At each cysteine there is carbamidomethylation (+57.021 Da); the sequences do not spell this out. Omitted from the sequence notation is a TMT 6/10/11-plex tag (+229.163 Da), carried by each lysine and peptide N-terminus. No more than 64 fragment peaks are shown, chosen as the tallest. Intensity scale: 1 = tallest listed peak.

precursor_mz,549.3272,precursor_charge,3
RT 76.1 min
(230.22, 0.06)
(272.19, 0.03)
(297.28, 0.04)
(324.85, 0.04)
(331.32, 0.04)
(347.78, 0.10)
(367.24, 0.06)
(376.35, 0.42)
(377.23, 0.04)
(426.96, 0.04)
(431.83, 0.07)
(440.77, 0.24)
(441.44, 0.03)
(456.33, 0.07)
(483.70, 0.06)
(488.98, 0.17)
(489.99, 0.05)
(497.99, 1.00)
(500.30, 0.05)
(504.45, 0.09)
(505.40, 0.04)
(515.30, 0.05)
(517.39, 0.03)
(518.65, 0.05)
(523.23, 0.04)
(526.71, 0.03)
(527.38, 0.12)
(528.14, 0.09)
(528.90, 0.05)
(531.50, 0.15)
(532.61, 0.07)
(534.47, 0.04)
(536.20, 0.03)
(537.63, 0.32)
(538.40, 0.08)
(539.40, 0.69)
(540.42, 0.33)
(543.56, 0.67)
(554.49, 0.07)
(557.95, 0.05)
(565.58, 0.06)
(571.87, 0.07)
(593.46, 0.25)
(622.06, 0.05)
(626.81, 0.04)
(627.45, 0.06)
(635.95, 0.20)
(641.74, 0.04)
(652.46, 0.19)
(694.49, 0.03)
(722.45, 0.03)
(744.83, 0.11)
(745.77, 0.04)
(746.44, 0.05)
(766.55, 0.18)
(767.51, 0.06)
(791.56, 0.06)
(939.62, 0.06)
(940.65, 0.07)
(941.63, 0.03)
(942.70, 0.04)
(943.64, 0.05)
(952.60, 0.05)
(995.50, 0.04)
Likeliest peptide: ILHTGENLYK [50%]; else IIHTGENLYK [50%]
These differ only by I and L, which have the same mass.
Peak labels (top candidate): {"376.35": "y1", "539.40": "y2", "652.46": "y3", "766.55": "y4", "952.60": "y6", "527.38": "y7(2+)", "456.33": "b2", "593.46": "b3", "694.49": "b4", "347.78": "b4(2+)", "440.77": "b6(2+)", "497.99": "b7(2+)", "554.49": "b8(2+)", "635.95": "b9(2+)", "488.98": "b7-H2O(2+)", "543.56": "parent-H2O(3+)", "377.23": "y1+i", "540.42": "y2+i", "767.51": "y4+i"}

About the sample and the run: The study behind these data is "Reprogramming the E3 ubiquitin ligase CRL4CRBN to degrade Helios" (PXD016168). The material is from Homo sapiens. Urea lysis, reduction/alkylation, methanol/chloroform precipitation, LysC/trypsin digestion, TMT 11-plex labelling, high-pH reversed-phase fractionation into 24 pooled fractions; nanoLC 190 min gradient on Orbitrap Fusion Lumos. Conditions of this sample: run type: fraction series; strain: Jurkat; material: cells; health: T-cell acute lymphoblastic leukemia cell line; time: 4 hours; tmt channels: vehicle (DMSO) x3, ALV1 1 µM, ALV2 1 µM; fraction: 14. The proteins had been digested by trypsin. Spectra were acquired by CID fragmentation; the instrument was Orbitrap Fusion Lumos. Expect fragment mass errors of up to 0.5 m/z.